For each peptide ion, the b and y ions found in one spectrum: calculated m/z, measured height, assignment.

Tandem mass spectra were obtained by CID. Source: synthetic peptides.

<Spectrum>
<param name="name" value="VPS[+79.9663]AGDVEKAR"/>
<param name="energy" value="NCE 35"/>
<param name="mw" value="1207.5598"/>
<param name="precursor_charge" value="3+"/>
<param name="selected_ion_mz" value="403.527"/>
<mz>197.128 301.685 374.251 423.227 506.727 555.253 607.212</mz>
<relInt>11 42 11 11 100 26 16</relInt>
<ion>"b2" "y5^2" "y3" "y8^2" "y9^2" "y10^2" "b6"</ion>
</Spectrum>

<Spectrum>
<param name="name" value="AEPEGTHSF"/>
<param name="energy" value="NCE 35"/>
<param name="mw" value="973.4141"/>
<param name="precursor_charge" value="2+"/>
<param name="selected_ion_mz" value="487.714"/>
<mz>201.087 387.674 548.246 774.342</mz>
<relInt>8 100 1 24</relInt>
<ion>"b2" "y7^2" "y5" "y7"</ion>
</Spectrum>

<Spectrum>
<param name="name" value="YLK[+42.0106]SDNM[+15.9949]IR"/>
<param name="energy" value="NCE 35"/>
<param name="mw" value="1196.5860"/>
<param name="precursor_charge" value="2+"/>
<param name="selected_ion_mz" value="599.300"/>
<mz>175.119 277.155 288.203 376.174 382.185 435.238 447.260 455.702 461.227 512.244 517.769 534.292 549.281 649.319 664.308 751.340 763.362 910.398 921.446 1023.482</mz>
<relInt>3 10 5 12 2 5 64 1 99 2 20 8 16 6 20 100 2 2 53 8</relInt>
<ion>"y1" "b2" "y2" "y6^2" "b6^2" "y3" "b3" "b7^2" "y7^2" "b8^2" "y8^2" "b4" "y4" "b5" "y5" "y6" "b6" "b7" "y7" "b8"</ion>
</Spectrum>

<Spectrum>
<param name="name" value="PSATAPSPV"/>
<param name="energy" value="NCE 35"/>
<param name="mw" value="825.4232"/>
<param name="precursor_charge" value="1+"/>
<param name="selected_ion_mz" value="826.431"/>
<mz>256.129 302.171 357.177 399.224 428.214 470.261 525.267 571.309 612.299 642.346 709.352 729.378</mz>
<relInt>3 5 4 100 40 23 6 10 41 7 6 2</relInt>
<ion>"b3" "y3" "b4" "y4" "b5" "y5" "b6" "y6" "b7" "y7" "b8" "y8"</ion>
</Spectrum>

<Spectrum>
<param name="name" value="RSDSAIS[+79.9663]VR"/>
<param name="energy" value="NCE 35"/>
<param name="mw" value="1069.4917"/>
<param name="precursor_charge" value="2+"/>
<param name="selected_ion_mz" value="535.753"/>
<mz>175.119 244.140 274.187 359.167 399.163 414.187 441.186 446.199 448.697 457.703 517.237 554.270 625.307 630.321 712.339 797.319 827.366 896.387 914.398</mz>
<relInt>22 10 100 64 1 3 28 6 3 6 35 4 3 29 27 5 8 9 3</relInt>
<ion>"y1" "b2" "y2" "b3" "b7^2" "y7^2" "y3" "b4" "b8^2" "y8^2" "b5" "y4" "y5" "b6" "y6" "b7" "y7" "b8" "y8"</ion>
</Spectrum>

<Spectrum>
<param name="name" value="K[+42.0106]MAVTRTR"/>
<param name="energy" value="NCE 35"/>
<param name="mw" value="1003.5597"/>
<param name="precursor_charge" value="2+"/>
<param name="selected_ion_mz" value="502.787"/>
<mz>175.119 267.161 276.167 302.153 316.696 352.214 365.207 373.190 415.731 417.734 432.268 472.259 533.315 573.307 632.384 703.421 729.408 830.455 834.461</mz>
<relInt>24 4 26 56 5 24 2 100 21 22 11 47 25 9 30 46 29 36 10</relInt>
<ion>"y1" "y4^2" "y2" "b2" "y5^2" "y6^2" "b6^2" "b3" "b7^2" "y7^2" "y3" "b4" "y4" "b5" "y5" "y6" "b6" "b7" "y7"</ion>
</Spectrum>

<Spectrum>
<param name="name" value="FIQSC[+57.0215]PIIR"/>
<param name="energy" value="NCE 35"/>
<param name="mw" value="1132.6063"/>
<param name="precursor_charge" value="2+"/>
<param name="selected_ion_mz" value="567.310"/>
<mz>175.119 249.674 261.160 288.203 329.689 373.205 389.218 401.287 437.234 476.250 493.776 498.340 636.281 658.370 733.334 745.403 846.418 873.461 959.502 986.545</mz>
<relInt>8 1 28 8 3 2 40 3 81 24 15 62 24 29 2 96 4 100 12 5</relInt>
<ion>"y1" "y4^2" "b2" "y2" "y5^2" "y6^2" "b3" "y3" "y7^2" "b4" "y8^2" "y4" "b5" "y5" "b6" "y6" "b7" "y7" "b8" "y8"</ion>
</Spectrum>

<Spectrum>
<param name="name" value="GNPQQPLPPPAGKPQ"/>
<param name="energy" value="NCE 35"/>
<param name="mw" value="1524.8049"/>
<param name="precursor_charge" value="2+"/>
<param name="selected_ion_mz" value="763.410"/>
<mz>244.129 269.124 372.224 397.183 429.246 452.766 500.283 501.293 525.242 565.322 597.336 622.294 629.351 641.849 677.878 690.375 694.388 734.899 735.378 791.441 832.431 904.525 929.484 1001.578 1026.537 1097.574 1129.636 1154.595 1257.695 1282.690 1379.743</mz>
<relInt>29 1 3 3 11 6 3 2 7 7 46 13 14 5 42 39 100 6 27 28 57 48 43 27 5 20 6 10 2 59 3</relInt>
<ion>"y2" "b3" "y3" "b4" "y4" "y9^2" "y5" "y10^2" "b5" "y11^2" "y6" "b6" "y12^2" "b13^2" "y13^2" "b14^2" "y7" "y14^2" "b7" "y8" "b8" "y9" "b9" "y10" "b10" "b11" "y11" "b12" "y12" "b13" "b14"</ion>
</Spectrum>

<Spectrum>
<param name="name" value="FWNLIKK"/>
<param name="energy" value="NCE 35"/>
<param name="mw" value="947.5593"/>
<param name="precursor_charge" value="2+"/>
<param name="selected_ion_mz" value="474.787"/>
<mz>147.113 251.192 275.208 308.213 334.155 388.292 401.253 401.734 448.198 501.376 561.282 615.419 674.366 801.498 802.461</mz>
<relInt>22 2 14 2 41 14 27 7 26 18 20 100 21 50 29</relInt>
<ion>"y1" "y4^2" "y2" "y5^2" "b2" "y3" "y6^2" "b6^2" "b3" "y4" "b4" "y5" "b5" "y6" "b6"</ion>
</Spectrum>

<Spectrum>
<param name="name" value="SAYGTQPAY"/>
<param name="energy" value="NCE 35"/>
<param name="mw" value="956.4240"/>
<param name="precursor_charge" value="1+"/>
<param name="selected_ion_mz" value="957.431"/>
<mz>322.140 350.171 379.161 478.230 480.209 608.267 636.299 705.320 776.357 799.362</mz>
<relInt>5 16 5 13 10 100 11 7 57 77</relInt>
<ion>"b3" "y3" "b4" "y4" "b5" "b6" "y6" "b7" "b8" "y7"</ion>
</Spectrum>

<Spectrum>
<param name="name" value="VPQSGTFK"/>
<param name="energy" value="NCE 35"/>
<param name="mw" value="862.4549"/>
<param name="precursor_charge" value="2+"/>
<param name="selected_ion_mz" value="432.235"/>
<mz>197.128 325.187 334.174 382.701 539.282 667.341 764.394</mz>
<relInt>3 5 2 100 5 10 6</relInt>
<ion>"b2" "b3" "y6^2" "y7^2" "y5" "y6" "y7"</ion>
</Spectrum>

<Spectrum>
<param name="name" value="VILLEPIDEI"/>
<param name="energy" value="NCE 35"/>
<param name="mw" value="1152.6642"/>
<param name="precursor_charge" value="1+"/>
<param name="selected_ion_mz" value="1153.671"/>
<mz>326.244 376.171 439.328 568.370 586.308 665.423 715.351 778.507 828.435 893.534 941.519 1022.577</mz>
<relInt>3 2 2 20 100 7 13 15 8 23 12 62</relInt>
<ion>"b3" "y3" "b4" "b5" "y5" "b6" "y6" "b7" "y7" "b8" "y8" "b9"</ion>
</Spectrum>

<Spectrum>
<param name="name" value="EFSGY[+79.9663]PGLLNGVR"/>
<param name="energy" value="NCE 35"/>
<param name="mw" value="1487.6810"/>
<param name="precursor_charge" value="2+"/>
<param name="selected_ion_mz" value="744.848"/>
<mz>331.209 413.251 445.252 534.766 558.336 563.276 606.792 664.201 671.420 680.326 728.441 825.494 931.360 1044.444 1068.524 1125.545 1212.577 1314.577</mz>
<relInt>2 4 7 2 13 4 18 20 3 3 5 100 3 2 3 5 4 1</relInt>
<ion>"y3" "y8^2" "y4" "y9^2" "y5" "y10^2" "y11^2" "b5" "y6" "y12^2" "y7" "y8" "b8" "b9" "y9" "y10" "y11" "b12"</ion>
</Spectrum>